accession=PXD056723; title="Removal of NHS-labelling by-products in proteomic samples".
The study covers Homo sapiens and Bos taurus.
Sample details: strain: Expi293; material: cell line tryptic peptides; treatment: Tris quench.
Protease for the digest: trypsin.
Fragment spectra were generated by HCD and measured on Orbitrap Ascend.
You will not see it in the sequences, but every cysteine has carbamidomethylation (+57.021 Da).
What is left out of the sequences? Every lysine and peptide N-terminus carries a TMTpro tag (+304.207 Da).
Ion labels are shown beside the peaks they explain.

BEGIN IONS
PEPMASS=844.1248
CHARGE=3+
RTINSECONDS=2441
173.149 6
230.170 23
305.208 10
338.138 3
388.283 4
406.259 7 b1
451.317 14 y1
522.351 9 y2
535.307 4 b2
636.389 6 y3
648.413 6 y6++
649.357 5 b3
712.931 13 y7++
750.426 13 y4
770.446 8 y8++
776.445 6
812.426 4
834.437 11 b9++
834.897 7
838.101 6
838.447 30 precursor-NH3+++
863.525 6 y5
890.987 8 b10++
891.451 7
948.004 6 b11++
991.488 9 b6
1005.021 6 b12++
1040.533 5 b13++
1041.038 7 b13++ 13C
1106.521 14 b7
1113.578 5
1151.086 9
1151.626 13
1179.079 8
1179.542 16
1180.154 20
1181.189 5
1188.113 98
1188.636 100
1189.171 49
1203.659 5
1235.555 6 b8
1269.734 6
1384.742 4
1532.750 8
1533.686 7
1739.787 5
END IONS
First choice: TENLNDDEKLNNAK
ID confidence: 0.99
PTMs: only the fixed ones | Chemical formula: C89[13C]21H183N23[15N]6O37 | Observed mass: 2529.353 Da | Order taken from the database: L4-D6